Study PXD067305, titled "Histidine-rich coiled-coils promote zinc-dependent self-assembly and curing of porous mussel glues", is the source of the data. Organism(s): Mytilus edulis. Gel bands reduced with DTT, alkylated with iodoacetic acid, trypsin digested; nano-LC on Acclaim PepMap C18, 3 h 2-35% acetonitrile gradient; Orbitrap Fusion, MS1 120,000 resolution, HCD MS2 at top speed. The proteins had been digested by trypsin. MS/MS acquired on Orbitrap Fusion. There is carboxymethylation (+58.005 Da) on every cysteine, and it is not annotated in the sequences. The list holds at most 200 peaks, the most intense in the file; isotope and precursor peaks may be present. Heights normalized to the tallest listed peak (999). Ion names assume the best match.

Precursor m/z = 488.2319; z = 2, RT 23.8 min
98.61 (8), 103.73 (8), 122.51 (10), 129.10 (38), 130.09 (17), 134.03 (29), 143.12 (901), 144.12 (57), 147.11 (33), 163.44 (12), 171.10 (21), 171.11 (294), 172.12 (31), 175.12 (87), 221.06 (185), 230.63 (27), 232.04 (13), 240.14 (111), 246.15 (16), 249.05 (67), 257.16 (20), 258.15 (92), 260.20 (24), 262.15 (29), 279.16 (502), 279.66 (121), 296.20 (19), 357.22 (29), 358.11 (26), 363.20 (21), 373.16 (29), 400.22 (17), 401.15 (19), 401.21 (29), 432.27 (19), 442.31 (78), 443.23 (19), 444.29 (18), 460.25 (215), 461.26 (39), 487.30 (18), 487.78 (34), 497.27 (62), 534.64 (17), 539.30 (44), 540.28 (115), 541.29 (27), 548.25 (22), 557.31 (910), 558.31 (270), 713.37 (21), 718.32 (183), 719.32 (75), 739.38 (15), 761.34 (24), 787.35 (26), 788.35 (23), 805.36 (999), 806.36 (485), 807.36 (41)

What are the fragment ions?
[(143.12, "a2"), (144.12, "a2 M+1"), (171.11, "b2"), (172.12, "b2 M+1"), (175.12, "y1"), (221.06, "int SC-28"), (230.63, "y4^2+"), (240.14, "b3-18"), (249.05, "int SC"), (258.15, "b3"), (262.15, "y2"), (279.16, "y5^2+"), (279.66, "y5^2+ M+1"), (363.20, "y3"), (401.15, "b4-18"), (443.23, "y4-17"), (460.25, "y4"), (461.26, "y4 M+1"), (539.30, "y5-18"), (540.28, "y5-17"), (541.29, "y5-17 M+1"), (557.31, "y5"), (558.31, "y5 M+1"), (718.32, "y6"), (719.32, "y6 M+1"), (787.35, "y7-18"), (788.35, "y7-18 M+1"), (805.36, "y7"), (806.36, "y7 M+1"), (807.36, "y7 M+2")]

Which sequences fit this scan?
AVSCPPTSR
Chance of being right: 0.99

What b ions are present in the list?
b2 and b3.

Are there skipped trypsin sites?
None present.

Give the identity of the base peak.
The peak at m/z 805.36 belongs to y7, i.e. the last 7 residues (SCPPTSR), charge 1+.

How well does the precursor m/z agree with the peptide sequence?
We calculate m/z 488.2318, so the error is +0.1 ppm.